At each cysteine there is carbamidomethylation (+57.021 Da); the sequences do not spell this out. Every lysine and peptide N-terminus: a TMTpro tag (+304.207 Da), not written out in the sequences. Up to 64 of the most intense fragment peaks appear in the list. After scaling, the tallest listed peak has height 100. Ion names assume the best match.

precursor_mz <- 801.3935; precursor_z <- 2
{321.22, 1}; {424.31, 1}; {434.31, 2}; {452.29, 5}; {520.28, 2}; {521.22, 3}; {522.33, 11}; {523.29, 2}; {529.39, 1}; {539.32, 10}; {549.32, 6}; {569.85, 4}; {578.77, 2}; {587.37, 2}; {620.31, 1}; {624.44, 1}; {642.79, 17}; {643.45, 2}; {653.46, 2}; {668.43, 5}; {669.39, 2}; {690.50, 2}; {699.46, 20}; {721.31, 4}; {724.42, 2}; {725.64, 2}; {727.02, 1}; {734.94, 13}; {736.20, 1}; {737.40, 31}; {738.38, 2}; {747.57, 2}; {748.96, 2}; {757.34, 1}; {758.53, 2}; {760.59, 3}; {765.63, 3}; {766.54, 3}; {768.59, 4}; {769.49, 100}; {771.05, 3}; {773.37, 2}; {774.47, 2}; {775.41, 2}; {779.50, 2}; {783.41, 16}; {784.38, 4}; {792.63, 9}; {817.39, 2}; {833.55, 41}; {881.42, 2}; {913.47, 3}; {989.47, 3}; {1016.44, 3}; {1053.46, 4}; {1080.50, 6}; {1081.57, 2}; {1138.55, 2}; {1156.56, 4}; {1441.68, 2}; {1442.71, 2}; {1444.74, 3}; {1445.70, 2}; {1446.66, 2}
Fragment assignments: {"522.33": "y4", "1053.46": "y9", "434.31": "b1", "549.32": "b2", "721.31": "b4", "1080.50": "b7", "521.22": "a2", "792.63": "precursor-H2O^2", "523.29": "y4 iso1", "1081.57": "b7 iso1"}
Potential peptides:
1) EDATPM(ox)DAYLR [fairly high, 90%]
Monoisotopic mass: 1600.7728 Da
Share of listed intensity explained: 12%
Cleavages seen: 4 of 10
Protein's organism: Homo sapiens
Order not fixed by the main ion series: A3-T4, P5-D7, A8-R11

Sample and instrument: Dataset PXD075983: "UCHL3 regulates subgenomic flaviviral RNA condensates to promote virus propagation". The origin of the sample is Homo sapiens. Biotin-labelled proteins captured on streptavidin magnetic beads, eluted by boiling, digested, TMT labelled, peptides fractionated; LC-MS/MS on Q Exactive Orbitrap. Sample details: strain: HEK293; material: streptavidin pulldown of cell lysate; extract: biotinylated proteins (BASU proximity labelling, streptavidin enrichment); mixed conditions: ZIKV sfRNA-BoxB or control RNA motif, Zika virus or mock infection. Proteins were subjected to digestion with trypsin. Mass spectrometer: Q Exactive HF. Fragmentation method: CID. Fragment tolerance: 0.5 m/z.